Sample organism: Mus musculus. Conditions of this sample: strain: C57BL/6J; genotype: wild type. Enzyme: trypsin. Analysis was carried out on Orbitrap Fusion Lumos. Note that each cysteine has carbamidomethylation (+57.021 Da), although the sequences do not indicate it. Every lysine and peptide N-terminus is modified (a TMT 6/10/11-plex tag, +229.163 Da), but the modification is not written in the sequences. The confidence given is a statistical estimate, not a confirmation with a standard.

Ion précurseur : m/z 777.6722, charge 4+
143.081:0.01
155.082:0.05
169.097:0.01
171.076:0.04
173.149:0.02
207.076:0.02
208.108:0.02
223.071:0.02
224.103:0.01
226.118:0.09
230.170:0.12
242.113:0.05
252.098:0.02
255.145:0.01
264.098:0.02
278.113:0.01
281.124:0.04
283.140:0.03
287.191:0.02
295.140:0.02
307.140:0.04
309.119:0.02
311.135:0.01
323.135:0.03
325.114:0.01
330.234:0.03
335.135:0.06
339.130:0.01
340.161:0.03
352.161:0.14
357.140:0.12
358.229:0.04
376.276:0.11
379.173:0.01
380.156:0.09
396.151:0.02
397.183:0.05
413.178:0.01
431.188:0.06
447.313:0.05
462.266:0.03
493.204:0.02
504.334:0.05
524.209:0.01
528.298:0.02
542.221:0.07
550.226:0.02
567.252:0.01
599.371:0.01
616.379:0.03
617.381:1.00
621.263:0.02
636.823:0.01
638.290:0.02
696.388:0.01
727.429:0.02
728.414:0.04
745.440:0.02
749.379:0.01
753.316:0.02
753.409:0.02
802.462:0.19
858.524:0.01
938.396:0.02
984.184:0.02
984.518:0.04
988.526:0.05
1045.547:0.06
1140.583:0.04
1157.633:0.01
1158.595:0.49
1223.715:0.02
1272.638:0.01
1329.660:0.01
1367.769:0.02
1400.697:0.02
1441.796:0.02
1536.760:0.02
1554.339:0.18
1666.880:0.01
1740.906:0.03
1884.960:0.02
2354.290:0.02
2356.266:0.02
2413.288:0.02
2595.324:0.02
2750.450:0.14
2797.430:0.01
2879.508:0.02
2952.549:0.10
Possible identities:
#1 GAP(ox)GPAGP(ox)KGSP(ox)GEAGRP(ox)GEAGLP(ox)GAK (confidence 75%)
#2 none of these (confidence 25%)
Precursor neutral mass: 3106.660 Da
Ion assignments: internal GPA at 226.118, tag ion at 230.170, internal AP(ox)G at 242.113, internal GPAG at 283.140, b1 at 287.191, a2 at 330.234, b2 at 358.229, y1 at 376.276, y2 at 447.313, y3 at 504.334, b4 at 528.298, y4-H2O at 599.371, y4 at 617.381, b6 at 696.388, internal P(ox)KGSP(ox) at 728.414, b7 at 753.409, y7 at 858.524, y10 at 1157.633, b9 at 1223.715, b11 at 1367.769, y13 at 1441.796, prec^2+ at 1554.339, b14 at 1666.880, y16 at 1740.906, y18 at 1884.960, y25 at 2750.450